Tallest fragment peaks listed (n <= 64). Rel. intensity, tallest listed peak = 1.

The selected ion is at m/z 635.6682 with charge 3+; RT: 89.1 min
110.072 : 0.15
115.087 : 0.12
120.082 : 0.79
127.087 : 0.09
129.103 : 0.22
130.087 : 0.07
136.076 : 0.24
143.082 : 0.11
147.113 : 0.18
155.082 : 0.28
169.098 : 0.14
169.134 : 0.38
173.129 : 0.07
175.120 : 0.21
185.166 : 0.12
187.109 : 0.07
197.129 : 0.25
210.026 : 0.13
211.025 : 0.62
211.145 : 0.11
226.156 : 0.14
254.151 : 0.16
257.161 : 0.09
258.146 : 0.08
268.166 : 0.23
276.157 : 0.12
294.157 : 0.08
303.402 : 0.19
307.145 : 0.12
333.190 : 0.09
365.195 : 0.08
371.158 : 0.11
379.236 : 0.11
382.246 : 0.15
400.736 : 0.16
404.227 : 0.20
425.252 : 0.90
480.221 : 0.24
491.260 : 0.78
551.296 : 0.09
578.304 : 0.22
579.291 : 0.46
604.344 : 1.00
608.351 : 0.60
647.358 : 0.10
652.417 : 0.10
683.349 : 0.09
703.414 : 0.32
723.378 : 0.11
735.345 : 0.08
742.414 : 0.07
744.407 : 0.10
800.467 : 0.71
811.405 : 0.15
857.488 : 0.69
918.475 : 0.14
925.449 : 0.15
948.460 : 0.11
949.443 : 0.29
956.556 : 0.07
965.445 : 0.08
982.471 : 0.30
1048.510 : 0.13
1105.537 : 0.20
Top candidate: VN(deam)AGHVPGTDVGPVISAASR
Match confidence: probable, 95%
PTMs: deamidation on N2
Monoisotopic mass: 1903.9752 Da
Mass error: +4.0 ppm
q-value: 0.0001
Neutral mass: 1903.983 Da
Order not shown by the fragments: V1-H5, P7-D10, A18-S19
Fragment annotation:
* 110.072 = imm H
* 115.087 = int AA-CO
* 127.087 = int PG-CO
* 143.082 = int AA
* 155.082 = int PG
* 169.134 = int VP-CO
* 175.120 = y1
* 187.109 = a2
* 197.129 = int VP
* 254.151 = int VPG
* 258.146 = a3
* 294.157 = int GHV
* 333.190 = y3
* 365.195 = int AGHV
* 371.158 = int PGTD
* 400.736 = y8^2+
* 404.227 = y4
* 480.221 = b5
* 491.260 = y5
* 551.296 = a6
* 578.304 = y12-NH3^2+
* 579.291 = b6
* 604.344 = y6
* 703.414 = y7
* 800.467 = y8
* 857.488 = y9
* 949.443 = b10
* 956.556 = y10
* 1048.510 = b11
* 1105.537 = b12

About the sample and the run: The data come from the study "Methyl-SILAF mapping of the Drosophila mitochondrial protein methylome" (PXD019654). Sample species: Drosophila melanogaster. Peptides were produced with trypsin as the protease. Fragmented using HCD.